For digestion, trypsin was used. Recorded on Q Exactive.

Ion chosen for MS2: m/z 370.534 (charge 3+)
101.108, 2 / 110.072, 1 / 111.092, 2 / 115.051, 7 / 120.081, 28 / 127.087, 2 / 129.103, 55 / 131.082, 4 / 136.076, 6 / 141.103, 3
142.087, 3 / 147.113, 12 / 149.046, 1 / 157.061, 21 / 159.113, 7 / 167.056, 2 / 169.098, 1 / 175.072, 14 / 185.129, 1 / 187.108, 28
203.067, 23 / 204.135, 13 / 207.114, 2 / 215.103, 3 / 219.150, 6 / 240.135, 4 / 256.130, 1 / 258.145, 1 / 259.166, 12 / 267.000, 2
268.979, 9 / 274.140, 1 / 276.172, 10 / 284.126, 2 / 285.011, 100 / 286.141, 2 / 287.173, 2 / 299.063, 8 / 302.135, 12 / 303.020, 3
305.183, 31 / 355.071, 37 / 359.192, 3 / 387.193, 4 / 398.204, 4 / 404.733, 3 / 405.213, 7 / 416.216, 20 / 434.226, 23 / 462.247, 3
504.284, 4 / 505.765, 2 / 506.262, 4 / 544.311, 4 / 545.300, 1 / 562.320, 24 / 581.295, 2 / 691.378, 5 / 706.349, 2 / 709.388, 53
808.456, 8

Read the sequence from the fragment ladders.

Given a precursor m/z of 370.534 and a charge of 3+, the neutral mass equals 1108.580 Da.

For the y series, read from the C-terminus and start from water plus a proton (19.018):
y1 147.113: +128.095 = K
y2 204.135: +57.022 = G
y3 305.183: +101.048 = T
y4 434.226: +129.043 = E
y5 562.320: +128.094 = K
y6 709.388: +147.068 = F
y7 808.456: +99.068 = V
Interval from the last y ion to the full peptide (MH+): 301.13 = a gap (residues unknown)

Reading the b ions from the N-terminus, with a proton (1.007) as the start:
b2 187.108: +186.101 = a gap (could be S + V, in either order)
b3 302.135: +115.027 = D

What the steps support is <gap 186.101>DVFKETGK; they leave the rest open.

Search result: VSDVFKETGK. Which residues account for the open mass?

186.101: VS, 186.100 by calculation
Calculated mass 1108.576 Da; observed 1108.580 Da.

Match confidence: high
Ion assignments:
ion	m/z
y1-H2O	129.103
y6	709.388
y3	305.183
b2	187.108
Imm-F	120.081
y5	562.320
y4	434.226
internal SD	203.067
y4-H2O	416.216
internal SD-CO	175.072
y2	204.135
b3	302.135
y1	147.113
internal FK	276.172
y7	808.456
a2	159.113
internal FKE	405.213
y6-H2O	691.378
internal KE-H2O	240.135
internal VFKE	504.284
internal FKET	506.262
y5-H2O	544.311
y7 2+	404.733
internal KET	359.192
internal DV	215.103
y8 2+	462.247
y3-H2O	287.173
y9 2+	505.765
b3-H2O	284.126
Imm-K	101.108
b2-H2O	169.098
a3	274.140
internal KE	258.145
y5-NH3	545.300